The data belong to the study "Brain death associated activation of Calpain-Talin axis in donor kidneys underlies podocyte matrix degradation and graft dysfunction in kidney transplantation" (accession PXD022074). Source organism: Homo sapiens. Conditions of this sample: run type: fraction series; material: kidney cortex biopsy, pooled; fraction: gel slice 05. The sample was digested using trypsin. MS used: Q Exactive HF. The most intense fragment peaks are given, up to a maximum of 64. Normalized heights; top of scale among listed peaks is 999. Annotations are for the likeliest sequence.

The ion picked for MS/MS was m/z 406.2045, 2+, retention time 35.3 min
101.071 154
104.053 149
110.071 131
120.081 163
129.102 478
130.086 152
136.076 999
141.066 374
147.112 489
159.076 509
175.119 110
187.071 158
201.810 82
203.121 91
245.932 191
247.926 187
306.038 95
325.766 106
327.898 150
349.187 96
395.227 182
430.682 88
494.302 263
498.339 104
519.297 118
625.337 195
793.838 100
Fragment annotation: 104.053 is imm(M); 120.081 is imm(F); 129.102 is y(1)-H2O; 130.086 is y(1)-NH3; 147.112 is y(1); 159.076 is a(2); 187.071 is b(2); 395.227 is y(3); 494.302 is y(4); 625.337 is y(5)
Candidates:
#1 GEMVTFK (prob. 0.98)
Formula: C36H58N8O11S | Share of listed intensity explained: 46% | Bond coverage: 4 of 6 | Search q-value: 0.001 | Source protein: Integrin alpha-1 (ITGA1, P56199) | Location: 896-902 | Species: Homo sapiens | Measured neutral mass: 810.394 Da | Order taken from the database: G1-E2, T5-F6